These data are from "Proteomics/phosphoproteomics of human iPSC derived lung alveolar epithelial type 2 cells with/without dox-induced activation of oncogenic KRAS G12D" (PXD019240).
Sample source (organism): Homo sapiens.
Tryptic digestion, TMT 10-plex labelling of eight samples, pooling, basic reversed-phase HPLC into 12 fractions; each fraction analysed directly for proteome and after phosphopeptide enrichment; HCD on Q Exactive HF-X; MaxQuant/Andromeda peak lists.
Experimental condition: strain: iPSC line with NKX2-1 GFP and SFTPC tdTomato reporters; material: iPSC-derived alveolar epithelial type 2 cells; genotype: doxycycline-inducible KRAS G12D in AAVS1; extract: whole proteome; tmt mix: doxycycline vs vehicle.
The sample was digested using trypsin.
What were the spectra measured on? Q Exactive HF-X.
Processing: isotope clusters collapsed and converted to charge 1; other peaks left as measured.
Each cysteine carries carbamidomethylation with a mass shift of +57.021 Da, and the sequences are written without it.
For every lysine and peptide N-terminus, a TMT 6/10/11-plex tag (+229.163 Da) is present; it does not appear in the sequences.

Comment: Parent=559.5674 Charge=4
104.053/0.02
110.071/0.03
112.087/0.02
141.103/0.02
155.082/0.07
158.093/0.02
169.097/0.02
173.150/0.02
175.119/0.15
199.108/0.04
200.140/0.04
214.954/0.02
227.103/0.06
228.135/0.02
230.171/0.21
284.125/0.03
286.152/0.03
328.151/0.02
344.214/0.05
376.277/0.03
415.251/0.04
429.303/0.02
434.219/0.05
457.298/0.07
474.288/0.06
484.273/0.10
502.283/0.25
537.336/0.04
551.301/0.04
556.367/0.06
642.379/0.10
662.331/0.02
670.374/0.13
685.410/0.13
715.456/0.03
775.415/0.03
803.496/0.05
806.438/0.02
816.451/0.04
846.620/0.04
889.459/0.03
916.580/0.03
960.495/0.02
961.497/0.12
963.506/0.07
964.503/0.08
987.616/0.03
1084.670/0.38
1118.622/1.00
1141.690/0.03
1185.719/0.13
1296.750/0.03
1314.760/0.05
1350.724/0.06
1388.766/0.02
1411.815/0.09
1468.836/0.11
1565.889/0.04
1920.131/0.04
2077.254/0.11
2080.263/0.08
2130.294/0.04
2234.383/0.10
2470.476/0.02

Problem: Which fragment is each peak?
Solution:
175.119 → y1 +R
803.496 → y5
916.580 → y6 +I
987.616 → y7 +A
1084.670 → y8 +P
1185.719 → y9 +T
1314.760 → y10 +E
1411.815 → y11 +P
1468.836 → y12 +G
1565.889 → y13 +P
415.251 → b3 +AGG
502.283 → b4 +S
670.374 → b6 +PA
158.093 → y1-NH3
1296.750 → y10-H2O
484.273 → b4-H2O
806.438 → b8-H2O
474.288 → a4
642.379 → a6
284.125 → int(GPE)
328.151 → int(PET)
112.087 → imm(R-NH3)
230.171 → whole tag

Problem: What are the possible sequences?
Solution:
1. AGGSPAPGPETPAISPSKR [0.99]

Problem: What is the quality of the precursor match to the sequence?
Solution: Theory gives m/z 559.5679; the error is then -0.9 ppm.

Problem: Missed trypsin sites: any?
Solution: Total missed: 1 (after K18).

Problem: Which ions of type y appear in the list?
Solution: y1, y5, y6, y7, y8, y9, y10, y11, y12 and y13.

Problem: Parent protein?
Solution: Deoxyuridine 5'-triphosphate nucleotidohydrolase, mitochondrial (DUT, P33316), residues 85 to 103.